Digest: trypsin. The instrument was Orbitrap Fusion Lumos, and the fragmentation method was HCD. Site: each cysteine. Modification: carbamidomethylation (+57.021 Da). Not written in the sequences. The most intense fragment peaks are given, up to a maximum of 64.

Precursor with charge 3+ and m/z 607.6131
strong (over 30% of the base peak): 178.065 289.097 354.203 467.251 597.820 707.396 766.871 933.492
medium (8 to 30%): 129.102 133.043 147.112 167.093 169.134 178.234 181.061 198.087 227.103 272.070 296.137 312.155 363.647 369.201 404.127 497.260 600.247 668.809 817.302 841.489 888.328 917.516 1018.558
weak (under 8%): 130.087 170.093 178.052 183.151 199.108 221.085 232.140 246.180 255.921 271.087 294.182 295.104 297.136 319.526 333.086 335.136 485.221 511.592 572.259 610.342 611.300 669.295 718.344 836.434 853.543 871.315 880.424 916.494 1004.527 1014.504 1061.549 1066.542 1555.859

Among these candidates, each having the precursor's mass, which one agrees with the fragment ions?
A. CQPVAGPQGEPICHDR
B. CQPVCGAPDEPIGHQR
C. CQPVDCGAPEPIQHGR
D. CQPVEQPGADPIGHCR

CQPVDCGAPEPIQHGR, option C. Counting the matched b and y ions gives 5 for A, 10 for B, 20 for C and 5 for D.

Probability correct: 99%
Ion assignments: 133.04 a1 | 199.11 internal PE-28 | 227.10 internal PE | 232.14 y2 | 271.09 b2-18 | 272.07 b2-17 | 289.10 b2 | 312.16 internal PVD | 333.09 internal DCG | 354.20 y6^2 | 369.20 y3 | 404.13 internal DCGA | 467.25 y8^2 | 485.22 b4 | 497.26 y4 | 600.25 b5 | 610.34 y5 | 611.30 y11^2 | 668.81 y12^2 | 707.40 y6 | 718.34 y13^2 | 766.87 y14^2 | 817.30 b7 | 836.43 y7 | 871.32 b8-17 | 888.33 b8 | 933.49 y8 | 1004.53 y9 | 1061.55 y10